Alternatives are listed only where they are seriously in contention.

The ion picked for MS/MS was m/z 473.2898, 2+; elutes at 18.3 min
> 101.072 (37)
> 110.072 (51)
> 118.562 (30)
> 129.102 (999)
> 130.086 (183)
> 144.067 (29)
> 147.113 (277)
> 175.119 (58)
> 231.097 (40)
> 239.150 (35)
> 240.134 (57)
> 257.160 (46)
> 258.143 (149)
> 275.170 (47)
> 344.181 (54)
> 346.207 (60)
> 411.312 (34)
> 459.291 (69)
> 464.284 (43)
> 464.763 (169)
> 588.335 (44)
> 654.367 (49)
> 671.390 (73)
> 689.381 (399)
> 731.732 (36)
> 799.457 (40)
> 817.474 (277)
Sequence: KKTELAQK - 99%
Modifications: none
Chemical formula: C41H76N12O13
Theoretical neutral mass: 944.5655 Da
Backbone bonds with an ion: 7 of 7
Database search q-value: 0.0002
From protein: IST1 homolog (IST1, P53990)
Protein positions: 28-35
Protein's organism: Homo sapiens
Observed mass: 944.565 Da
Annotated peaks: imm. Q at 101.072 | y1-18 at 129.102 | y1-17 at 130.086 | y1 at 147.113 | internal TE at 231.097 | y2-18 at 257.160 | y2-17 at 258.143 | y2 at 275.170 | internal TEL at 344.181 | y3 at 346.207 | y4 at 459.291 | p-18^2 at 464.284 | y5 at 588.335 | y6 at 689.381 | b7 at 799.457 | y7 at 817.474

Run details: Sample origin: Homo sapiens. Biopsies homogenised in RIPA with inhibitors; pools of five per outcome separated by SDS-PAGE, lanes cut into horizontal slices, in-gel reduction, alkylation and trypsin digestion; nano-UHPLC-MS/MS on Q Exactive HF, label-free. Sample conditions: run type: fraction series; material: kidney cortex biopsy, pooled; fraction: gel slice 15. enzyme=trypsin. Instrument of acquisition: Q Exactive HF.